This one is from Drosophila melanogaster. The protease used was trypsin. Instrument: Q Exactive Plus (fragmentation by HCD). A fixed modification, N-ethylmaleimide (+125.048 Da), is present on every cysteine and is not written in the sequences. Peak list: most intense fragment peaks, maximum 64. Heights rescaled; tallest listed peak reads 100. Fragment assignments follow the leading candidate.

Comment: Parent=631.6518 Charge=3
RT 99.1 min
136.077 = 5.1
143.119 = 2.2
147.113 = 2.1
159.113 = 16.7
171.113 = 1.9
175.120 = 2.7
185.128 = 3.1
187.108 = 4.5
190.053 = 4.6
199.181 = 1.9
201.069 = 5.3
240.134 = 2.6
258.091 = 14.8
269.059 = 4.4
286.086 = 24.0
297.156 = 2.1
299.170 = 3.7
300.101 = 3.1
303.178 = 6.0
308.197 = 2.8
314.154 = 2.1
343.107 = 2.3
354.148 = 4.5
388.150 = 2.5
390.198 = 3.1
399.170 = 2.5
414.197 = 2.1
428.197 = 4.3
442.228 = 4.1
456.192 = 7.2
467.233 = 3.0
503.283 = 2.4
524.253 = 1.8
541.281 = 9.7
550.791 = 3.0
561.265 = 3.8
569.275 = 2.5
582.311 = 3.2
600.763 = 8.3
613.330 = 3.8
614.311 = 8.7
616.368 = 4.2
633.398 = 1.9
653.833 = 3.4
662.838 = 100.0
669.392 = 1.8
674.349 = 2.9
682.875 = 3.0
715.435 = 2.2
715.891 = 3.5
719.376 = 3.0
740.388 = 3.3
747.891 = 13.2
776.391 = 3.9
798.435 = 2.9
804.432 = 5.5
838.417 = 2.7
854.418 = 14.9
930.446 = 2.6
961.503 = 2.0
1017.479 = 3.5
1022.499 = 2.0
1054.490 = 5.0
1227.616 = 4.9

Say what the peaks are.
175.120 = y1; 303.178 = y2; 930.446 = y7; 1017.479 = y8; 1227.616 = y10; 614.311 = y10(2+); 662.838 = y11(2+); 719.376 = y12(2+); 747.891 = y13(2+); 804.432 = y14(2+); 286.086 = b2; 399.170 = b3; 456.192 = b4; 569.275 = b5; 582.311 = y10-64(2+); 653.833 = y11-18(2+); 715.891 = y13-64(2+); 258.091 = a2; 428.197 = a4; 541.281 = a5; 143.119 = internal-IG-28; 171.113 = internal-IG; 308.197 = internal-LPP

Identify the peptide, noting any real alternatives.
GCIGLPPISHM[Oxidation]TLEQR (confident)

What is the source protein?
Inositol-3-phosphate synthase (Inos, O97477), residues 498 to 513.